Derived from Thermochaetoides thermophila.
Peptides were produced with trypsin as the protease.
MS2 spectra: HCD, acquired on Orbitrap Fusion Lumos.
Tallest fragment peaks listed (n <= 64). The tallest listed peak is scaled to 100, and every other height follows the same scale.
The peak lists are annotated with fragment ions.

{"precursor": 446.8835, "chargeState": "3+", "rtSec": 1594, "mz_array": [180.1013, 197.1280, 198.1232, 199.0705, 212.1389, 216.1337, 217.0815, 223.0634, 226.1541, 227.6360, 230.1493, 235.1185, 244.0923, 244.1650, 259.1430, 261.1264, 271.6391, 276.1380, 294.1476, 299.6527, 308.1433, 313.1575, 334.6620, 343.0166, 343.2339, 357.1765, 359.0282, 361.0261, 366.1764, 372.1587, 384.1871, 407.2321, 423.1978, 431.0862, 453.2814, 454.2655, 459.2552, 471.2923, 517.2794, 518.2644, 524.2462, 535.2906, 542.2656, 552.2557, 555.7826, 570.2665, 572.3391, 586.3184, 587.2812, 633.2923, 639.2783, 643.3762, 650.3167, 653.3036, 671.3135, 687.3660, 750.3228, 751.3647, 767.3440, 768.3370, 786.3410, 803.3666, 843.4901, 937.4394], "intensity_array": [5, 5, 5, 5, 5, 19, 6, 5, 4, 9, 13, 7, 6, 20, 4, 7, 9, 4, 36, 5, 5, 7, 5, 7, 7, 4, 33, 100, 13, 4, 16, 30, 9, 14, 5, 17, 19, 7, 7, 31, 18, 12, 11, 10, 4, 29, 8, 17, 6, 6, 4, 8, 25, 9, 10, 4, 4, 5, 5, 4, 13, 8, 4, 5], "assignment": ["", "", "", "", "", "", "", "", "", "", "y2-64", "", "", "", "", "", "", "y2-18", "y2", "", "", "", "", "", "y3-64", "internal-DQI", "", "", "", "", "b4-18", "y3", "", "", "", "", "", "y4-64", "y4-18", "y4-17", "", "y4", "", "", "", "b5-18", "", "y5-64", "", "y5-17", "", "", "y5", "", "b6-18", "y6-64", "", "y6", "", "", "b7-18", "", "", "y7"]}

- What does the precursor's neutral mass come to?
  1337.629 Da, where the mass equals 3 times (m/z − 1.00728).

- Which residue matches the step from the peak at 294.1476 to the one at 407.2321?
  Here the gap is 113.0845, a match for leucine or isoleucine (L/I) with its residue mass of 113.0841.

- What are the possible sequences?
  EGSKWTDQIM[Oxidation]K
Probability: 0.99
Apparently also in the isolation window: C[Carbamidomethyl]TPHSIALGASPK [z=3] - y2 (244.1650) | y5 (459.2552) | y6 (572.3391) | y7 (643.3762) | b7 (767.3440) | y9 (843.4901)